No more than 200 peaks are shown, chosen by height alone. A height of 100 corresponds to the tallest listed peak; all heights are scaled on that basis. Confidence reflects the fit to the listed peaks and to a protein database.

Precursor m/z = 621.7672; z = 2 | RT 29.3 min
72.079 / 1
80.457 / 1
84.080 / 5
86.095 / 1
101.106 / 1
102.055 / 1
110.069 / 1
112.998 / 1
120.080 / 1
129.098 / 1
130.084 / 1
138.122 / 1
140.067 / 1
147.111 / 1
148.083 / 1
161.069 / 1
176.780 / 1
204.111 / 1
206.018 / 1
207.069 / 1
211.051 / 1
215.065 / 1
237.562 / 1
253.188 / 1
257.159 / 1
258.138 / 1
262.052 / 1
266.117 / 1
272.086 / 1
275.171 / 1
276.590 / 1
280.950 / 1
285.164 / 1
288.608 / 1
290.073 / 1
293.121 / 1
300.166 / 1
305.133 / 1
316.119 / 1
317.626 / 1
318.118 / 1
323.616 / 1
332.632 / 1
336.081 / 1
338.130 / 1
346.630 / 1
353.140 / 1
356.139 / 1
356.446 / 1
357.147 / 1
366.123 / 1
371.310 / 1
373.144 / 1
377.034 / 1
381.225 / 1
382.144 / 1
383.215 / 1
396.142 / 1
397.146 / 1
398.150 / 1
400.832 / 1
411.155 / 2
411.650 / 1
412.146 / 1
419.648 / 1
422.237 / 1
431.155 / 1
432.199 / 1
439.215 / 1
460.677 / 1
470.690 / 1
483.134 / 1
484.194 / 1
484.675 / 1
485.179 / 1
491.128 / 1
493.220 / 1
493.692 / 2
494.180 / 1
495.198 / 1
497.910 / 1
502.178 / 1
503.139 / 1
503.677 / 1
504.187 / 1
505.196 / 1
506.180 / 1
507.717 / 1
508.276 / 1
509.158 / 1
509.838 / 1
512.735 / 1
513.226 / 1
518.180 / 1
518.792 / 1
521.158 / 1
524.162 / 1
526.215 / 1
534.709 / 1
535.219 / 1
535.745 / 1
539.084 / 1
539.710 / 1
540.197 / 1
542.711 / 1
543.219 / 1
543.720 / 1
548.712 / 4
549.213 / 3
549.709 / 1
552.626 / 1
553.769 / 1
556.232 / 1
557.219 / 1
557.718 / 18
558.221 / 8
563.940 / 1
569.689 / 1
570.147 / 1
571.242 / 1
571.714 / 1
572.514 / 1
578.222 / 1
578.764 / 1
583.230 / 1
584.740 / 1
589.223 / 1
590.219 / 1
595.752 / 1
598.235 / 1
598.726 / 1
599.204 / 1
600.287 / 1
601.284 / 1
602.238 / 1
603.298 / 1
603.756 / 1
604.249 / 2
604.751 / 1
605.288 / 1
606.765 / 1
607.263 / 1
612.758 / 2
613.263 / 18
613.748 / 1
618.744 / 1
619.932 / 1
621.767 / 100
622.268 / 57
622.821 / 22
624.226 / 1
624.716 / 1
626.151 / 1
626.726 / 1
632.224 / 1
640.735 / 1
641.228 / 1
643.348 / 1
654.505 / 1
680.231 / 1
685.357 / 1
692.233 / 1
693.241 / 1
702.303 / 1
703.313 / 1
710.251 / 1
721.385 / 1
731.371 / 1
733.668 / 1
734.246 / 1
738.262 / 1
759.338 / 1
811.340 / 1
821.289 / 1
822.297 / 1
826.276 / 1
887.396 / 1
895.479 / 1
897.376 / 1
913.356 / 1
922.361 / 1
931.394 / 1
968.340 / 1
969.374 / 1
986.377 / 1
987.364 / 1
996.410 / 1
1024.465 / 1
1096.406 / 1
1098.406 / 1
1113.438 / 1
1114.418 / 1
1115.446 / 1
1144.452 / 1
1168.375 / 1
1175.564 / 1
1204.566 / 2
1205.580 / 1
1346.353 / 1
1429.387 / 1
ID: SMHQGIEFQK + a calcium ion in place of two protons (+37.947 Da) (site open) (low, 40%)
Observed mass: 1241.520 Da
Assigned peaks: 147.111 is y1, 275.171 is y2, 422.237 is y3, 589.223 is y4, 702.303 is y5, 759.338 is y6, 887.396 is y7, 1024.465 is y8, 512.735 is y8^2+, 356.139 is b3, 484.194 is b4, 821.289 is b7, 411.155 is b7^2+, 968.340 is b8, 484.675 is b8^2+, 1096.406 is b9, 548.712 is b9^2+, 130.084 is y1-NH3, 257.159 is y2-H2O, 338.130 is b3-H2O, 539.710 is b9-H2O^2+, 540.197 is b9-NH3^2+, 612.758 is prec-H2O^2+, 613.263 is prec-NH3^2+, 84.080 is immonium K-NH3, 86.095 is immonium L/I, 101.106 is immonium K, 110.069 is immonium H, 120.080 is immonium F, 485.179 is b8^2+ M+1, 549.213 is b9^2+ M+1

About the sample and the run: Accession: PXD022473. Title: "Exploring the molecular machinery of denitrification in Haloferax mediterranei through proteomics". Species of origin: Haloferax mediterranei ATCC 33500. Digestion: trypsin. Precursor fragmentation: CID.